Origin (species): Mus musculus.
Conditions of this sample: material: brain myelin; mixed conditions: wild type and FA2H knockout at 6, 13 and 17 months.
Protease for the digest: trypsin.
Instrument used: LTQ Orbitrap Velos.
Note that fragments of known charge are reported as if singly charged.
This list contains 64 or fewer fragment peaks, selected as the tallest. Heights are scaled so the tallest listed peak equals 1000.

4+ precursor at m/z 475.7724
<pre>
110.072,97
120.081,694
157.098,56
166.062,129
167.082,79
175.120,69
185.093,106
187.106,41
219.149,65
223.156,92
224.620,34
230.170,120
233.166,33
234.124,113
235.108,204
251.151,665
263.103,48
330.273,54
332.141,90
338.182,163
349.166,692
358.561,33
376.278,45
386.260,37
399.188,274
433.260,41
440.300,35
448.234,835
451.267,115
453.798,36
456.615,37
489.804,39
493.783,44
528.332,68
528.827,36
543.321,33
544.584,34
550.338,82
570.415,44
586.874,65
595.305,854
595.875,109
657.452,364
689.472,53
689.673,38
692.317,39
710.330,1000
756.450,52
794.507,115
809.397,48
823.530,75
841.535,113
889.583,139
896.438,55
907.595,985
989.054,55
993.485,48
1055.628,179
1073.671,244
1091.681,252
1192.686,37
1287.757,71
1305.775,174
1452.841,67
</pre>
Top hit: LHSLVK(tmt)PSVDFVC(pam)R [0.99]
Modified residues: a TMT 6/10/11-plex tag on K6 and propionamide on C13
Theoretical neutral mass: 1899.0603 Da
Error: +0.1 ppm
Intensity explained: 85%
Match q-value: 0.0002
Protein match: Glutathione S-transferase LANCL1 (Lancl1, O89112)
Position in protein: 240-253
Interpreted peaks: immonium H (110.072) | immonium F (120.081) | internal PS-28 (157.098) | internal PS-18 (167.082) | y(1) (175.120) | internal PS (185.093) | a(2) (223.156) | y(3)^2 (224.620) | tag ion (230.170) | internal DF-28 (235.108) | b(2) (251.151) | internal DF (263.103) | y(2)-17 (332.141) | b(3) (338.182) | y(2) (349.166) | internal PSVD (399.188) | b(4)-18 (433.260) | y(3) (448.234) | b(4) (451.267) | b(5) (550.338) | internal LVK(tmt) (570.415) | b(9)-18^2 (586.874) | y(4) (595.305) | b(9)^2 (595.875) | internal SLVK(tmt) (657.452) | y(5)-18 (692.317) | y(5) (710.330) | y(6) (809.397) | b(6)-18 (889.583) | y(7) (896.438) | b(6) (907.595) | y(8) (993.485) | b(8)-18 (1073.671) | b(8) (1091.681) | b(10)-18 (1287.757) | b(10) (1305.775) | b(11) (1452.841)